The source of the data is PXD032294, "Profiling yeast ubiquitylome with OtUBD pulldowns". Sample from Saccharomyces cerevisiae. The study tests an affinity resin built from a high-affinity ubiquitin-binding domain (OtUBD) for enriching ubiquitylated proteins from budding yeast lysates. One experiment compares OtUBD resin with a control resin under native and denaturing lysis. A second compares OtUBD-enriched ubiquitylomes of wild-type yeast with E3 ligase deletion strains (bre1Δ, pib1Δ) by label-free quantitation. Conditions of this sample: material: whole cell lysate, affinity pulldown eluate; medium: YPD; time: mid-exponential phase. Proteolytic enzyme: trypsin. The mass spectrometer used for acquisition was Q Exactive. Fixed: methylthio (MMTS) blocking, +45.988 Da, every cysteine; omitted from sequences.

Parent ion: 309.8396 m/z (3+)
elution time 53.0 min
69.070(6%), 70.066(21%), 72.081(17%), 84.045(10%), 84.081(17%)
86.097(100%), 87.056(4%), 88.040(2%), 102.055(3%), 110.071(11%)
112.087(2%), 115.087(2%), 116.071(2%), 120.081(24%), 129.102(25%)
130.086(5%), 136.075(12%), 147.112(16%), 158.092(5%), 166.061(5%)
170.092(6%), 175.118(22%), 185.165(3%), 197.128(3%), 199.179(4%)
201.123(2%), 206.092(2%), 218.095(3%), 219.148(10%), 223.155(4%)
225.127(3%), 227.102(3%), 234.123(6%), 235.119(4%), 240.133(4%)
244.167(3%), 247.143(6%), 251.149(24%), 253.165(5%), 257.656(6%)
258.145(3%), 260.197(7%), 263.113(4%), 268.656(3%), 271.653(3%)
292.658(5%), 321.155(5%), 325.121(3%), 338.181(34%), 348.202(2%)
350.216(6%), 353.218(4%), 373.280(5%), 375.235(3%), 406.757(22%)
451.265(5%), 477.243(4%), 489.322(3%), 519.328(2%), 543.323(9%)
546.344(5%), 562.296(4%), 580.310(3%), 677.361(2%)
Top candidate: LHPELYR (firm)
PTMs: none
Calculated mass: 926.4974 Da
Error: -0.5 ppm
Matched intensity: 50%
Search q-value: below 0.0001
Protein match: Fimbrin (SAC6, P32599)
Organism: Saccharomyces cerevisiae
Neutral mass: 926.497 Da
Matched peaks:
70.07  imm P
84.05  imm E-H2O
86.10  imm L/I
102.06  imm E
110.07  imm H
112.09  imm R-NH3
136.08  imm Y
158.09  y1-NH3
175.12  y1
223.16  a2
227.10  int(PE)
235.12  int(HP)
251.15  b2
321.16  y2-NH3
338.18  y2
348.20  b3
451.27  y3
477.24  b4
562.30  y4-H2O
580.31  y4
677.36  y5